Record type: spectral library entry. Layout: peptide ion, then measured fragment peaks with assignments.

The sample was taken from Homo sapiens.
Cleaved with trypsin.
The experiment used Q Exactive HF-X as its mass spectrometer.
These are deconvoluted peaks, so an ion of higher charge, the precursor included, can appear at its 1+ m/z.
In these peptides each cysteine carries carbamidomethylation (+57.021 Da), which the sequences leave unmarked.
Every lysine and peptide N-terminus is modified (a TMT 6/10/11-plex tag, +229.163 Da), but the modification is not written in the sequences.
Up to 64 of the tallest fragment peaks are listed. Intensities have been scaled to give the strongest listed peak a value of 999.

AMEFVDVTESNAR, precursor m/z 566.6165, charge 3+
101.071 57
104.053 65 imm(M)
120.081 150 imm(F)
158.092 84 y1-NH3
167.082 39
169.134 229
175.119 400 y1
184.108 46
187.108 51
197.128 99
212.103 356
230.170 236 cleaved tag
245.125 49
257.161 40
262.151 42
273.212 59 a1
280.166 100
301.207 139 b1
317.202 44
325.187 160
375.236 45
376.276 58
404.234 39
405.228 270
408.224 62
414.291 82
426.235 76
432.248 47 b2
447.231 91 y4
458.281 52
461.256 369
476.283 109
527.376 59
533.296 50 a3
541.319 48
546.346 319
559.329 195
561.291 296 b3
574.340 989
576.274 75 y5
586.330 45
587.313 50
604.341 266
671.393 46
672.414 71
677.321 165 y6
680.364 52 a4
703.410 151
708.360 205 b4
729.435 363
757.441 122
776.390 50 y7
783.437 52
785.437 641
800.463 999
833.455 56
860.476 111
870.526 46
891.417 83 y8
898.521 45
922.454 54 b6
923.457 81
975.527 268
978.537 196
Certainty: very strong

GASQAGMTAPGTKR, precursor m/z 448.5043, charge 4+
101.071 270 imm(Q)
104.053 334 imm(M)
110.071 253
112.087 124 imm(R-NH3)
113.071 321
136.076 109
145.097 142
155.081 90 int(PG)
158.093 122 y1-NH3
161.074 120 int(GM-CO)
175.119 611 y1
189.069 157 int(GM)
200.132 90
215.085 114
222.642 118
230.170 721 cleaved tag
247.197 150
272.107 174 int(GMT-H2O)
278.158 70
287.192 344 b1
290.117 114 int(GMT)
315.148 61
330.234 380 a2
337.024 68
358.229 790 b2
361.211 84
376.276 190
417.266 220 a3
418.729 218
427.251 564 b3-H2O
444.277 299
445.261 803 b3
462.287 621
475.254 186
526.282 60
541.285 78
545.323 394 a4
545.815 105 y8²⁺
555.308 66 b4-H2O
573.321 981 b4
574.828 166
590.262 83
599.335 85
613.388 90 int(PGTK)
615.357 149
630.414 75
632.383 57
644.357 88 b5
673.420 114 y4-NH3
684.351 96 b6-NH3
690.446 87 y4
701.376 163 b6
727.468 131
740.474 74
770.472 518 y5-NH3
787.499 999 y5
803.459 57
804.466 96
858.536 359 y6
861.445 151
896.485 227
915.559 68
959.584 578 y7
1218.684 102 y10
Certainty: very strong

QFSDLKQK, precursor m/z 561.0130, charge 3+
110.071 92
120.081 19 imm(F)
136.076 41
155.126 21
156.123 27
159.133 19
173.150 42
175.119 132
176.160 36
186.153 40
188.160 30
213.325 19
213.338 27
230.170 459 cleaved tag
247.196 21
330.233 46 a1
344.212 21
358.228 90 b1
376.275 105 y1
450.321 21
504.335 55 y2
505.297 27 b2
574.322 46 b3-H2O
645.462 20
687.407 30
707.357 145 b4
734.497 32
805.570 32
816.548 49
820.437 18 b5
820.560 27
833.565 83
857.542 39
861.594 27 y3
948.616 33
962.637 53
963.633 102
964.661 30
965.639 141
967.628 36
974.676 203 y4
1056.652 26
1060.727 59
1077.675 26
1078.736 19
1103.659 25
1103.736 148
1120.760 999
1168.681 55
1176.738 47 y6
1323.807 105 y7
1347.747 31
1353.767 28
1364.776 65
1366.766 87
1370.793 56
1371.786 73
1451.862 65
1505.875 51
1507.880 67
1522.899 290
1525.904 570
1664.003 25
1681.024 752 precursor
Certainty: very strong